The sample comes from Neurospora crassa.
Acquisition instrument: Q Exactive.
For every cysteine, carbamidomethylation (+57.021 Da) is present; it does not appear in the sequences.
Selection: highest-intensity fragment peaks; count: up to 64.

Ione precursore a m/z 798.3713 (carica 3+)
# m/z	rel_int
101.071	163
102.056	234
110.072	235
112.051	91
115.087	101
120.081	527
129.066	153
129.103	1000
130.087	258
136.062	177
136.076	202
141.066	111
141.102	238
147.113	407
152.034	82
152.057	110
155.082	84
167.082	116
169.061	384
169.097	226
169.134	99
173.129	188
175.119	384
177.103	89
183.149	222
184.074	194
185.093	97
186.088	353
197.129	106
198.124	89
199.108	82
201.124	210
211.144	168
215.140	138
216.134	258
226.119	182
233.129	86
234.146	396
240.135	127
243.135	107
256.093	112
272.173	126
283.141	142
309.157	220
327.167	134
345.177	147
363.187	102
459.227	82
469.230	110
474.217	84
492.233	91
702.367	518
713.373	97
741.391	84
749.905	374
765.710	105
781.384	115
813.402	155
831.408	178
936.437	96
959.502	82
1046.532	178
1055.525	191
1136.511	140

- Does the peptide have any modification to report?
  Yes, the peptide bears phosphorylation on T10.

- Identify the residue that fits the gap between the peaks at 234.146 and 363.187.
  The residue mass of glutamate (E) is 129.043, which matches the gap of 129.041.

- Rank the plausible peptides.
  GQGNGDRPAT(ph)AELSKEPLEESK
Estimated confidence: probable, 95%

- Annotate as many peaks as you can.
  - 101.071: Imm-Q
- 102.056: Imm-E
- 129.103: y1-H2O
- 130.087: y1-NH3
- 147.113: y1
- 169.061: b2-NH3
- 186.088: b2
- 216.134: y2-H2O
- 234.146: y2
- 345.177: y3-H2O
- 363.187: y3
- 469.230: internal-EPLE
- 474.217: y4-H2O
- 492.233: y4
- 702.367: y6
- 765.710: precursor-H3PO4+++
- 813.402: y7-H2O
- 831.408: y7
- 936.437: b10-H3PO4
- 959.502: y8
- 1046.532: y9
- 1055.525: y20-H3PO4++
- 1136.511: b12-H3PO4

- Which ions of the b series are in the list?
  b2.

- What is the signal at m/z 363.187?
  m/z 363.187 = y3; the last 3 residues (ESK), charge 1+.

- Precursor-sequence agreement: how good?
  The theoretical value, m/z 798.3709, yields a relative error of +0.5 ppm.